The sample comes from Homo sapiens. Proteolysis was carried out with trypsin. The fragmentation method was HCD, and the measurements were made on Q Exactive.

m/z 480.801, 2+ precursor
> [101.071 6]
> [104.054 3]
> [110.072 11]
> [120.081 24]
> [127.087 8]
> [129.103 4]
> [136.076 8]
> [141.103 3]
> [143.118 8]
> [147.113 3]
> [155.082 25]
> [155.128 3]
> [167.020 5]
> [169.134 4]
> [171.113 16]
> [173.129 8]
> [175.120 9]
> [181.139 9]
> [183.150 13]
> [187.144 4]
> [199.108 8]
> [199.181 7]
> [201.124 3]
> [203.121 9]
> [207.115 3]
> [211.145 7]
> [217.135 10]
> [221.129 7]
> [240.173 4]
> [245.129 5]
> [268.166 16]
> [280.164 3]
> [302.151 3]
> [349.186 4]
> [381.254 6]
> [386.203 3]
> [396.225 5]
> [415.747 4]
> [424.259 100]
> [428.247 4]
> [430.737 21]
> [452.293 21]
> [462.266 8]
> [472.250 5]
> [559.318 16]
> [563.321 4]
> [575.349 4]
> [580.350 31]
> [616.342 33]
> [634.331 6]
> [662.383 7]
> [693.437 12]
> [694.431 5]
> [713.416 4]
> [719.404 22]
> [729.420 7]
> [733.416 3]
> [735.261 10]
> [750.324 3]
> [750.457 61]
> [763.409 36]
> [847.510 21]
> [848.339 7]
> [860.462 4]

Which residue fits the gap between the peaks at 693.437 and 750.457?
Gap 57.020: glycine (G), residue mass 57.021.

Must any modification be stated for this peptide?
Yes, specifically a heavy SILAC label on R9.

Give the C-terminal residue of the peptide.
That is arginine (R).

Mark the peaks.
{"y1 +R[Label:13C(6)]": 181.14, "y4 +ATV": 452.29, "y6 +LQ": 693.44, "y7 +G": 750.46, "y8 +P": 847.51, "y8^2": 424.26, "b2 +LP": 211.15, "b3 +G": 268.17, "b4 +L": 381.25, "b6 +QA": 580.35, "y8-NH3^2": 415.75, "b6-NH3": 563.32, "a2": 183.15, "a3": 240.17, "int. PG-CO": 127.09, "int. GL-CO": 143.12, "int. PG": 155.08, "int. GL": 171.11, "int. TV-CO": 173.13, "int. TV": 201.12, "int. PGLQ": 396.23, "Q immonium": 101.07}

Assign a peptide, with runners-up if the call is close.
{"LPGLQATVR[Label:13C(6)]": "very strong"}